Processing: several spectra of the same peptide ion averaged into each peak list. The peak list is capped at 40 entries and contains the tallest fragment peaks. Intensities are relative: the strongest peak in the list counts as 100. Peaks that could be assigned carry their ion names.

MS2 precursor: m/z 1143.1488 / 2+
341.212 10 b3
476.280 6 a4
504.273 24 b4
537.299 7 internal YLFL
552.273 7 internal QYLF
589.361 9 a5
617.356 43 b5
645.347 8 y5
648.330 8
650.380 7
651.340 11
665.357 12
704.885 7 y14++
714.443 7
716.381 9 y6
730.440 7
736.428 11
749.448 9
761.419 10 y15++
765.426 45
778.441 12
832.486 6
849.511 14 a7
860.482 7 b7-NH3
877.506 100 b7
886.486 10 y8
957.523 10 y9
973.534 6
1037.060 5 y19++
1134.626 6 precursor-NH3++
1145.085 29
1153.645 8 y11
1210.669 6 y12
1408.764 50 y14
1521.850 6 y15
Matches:
- LVQYLFLPTGPVAGLAEQQLK - 99%
PTMs: none
Chemical formula: C108H173N25O29
Matched intensity: 68%

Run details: Taxon: Zea mays. Peptide fragmentation: CID.